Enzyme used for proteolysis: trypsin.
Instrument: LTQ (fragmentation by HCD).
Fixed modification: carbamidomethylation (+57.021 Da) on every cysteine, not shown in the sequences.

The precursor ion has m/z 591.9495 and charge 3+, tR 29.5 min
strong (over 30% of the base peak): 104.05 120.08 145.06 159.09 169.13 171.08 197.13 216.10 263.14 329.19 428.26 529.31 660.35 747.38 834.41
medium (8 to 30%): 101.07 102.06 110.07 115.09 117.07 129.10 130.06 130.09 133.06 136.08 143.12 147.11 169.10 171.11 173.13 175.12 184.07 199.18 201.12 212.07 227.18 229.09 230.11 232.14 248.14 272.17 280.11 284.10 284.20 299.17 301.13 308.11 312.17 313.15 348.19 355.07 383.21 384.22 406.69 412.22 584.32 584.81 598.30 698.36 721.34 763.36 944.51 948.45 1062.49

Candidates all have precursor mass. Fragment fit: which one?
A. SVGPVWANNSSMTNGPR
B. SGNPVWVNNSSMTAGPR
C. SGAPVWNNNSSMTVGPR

Option C: SGAPVWNNNSSMTVGPR. Matched fragment ions of the b and y series: 3 for A, 4 for B and 15 for C.

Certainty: very high, 99%
Peak identities:
immonium M	104.05
a2	117.07
b2	145.06
immonium W	159.09
int AP	169.10
int PV-CO	169.13
int TV-CO	173.13
y1	175.12
int PV	197.13
int TV	201.12
b3	216.10
int NN	229.09
y2	272.17
int WN	301.13
y3-NH3	312.17
b4	313.15
y3	329.19
int PVW	383.21
a5	384.22
b5	412.22
y4	428.26
y5	529.31
b6	598.30
y6	660.35
y7	747.38
y8	834.41
y9	948.45
y10	1062.49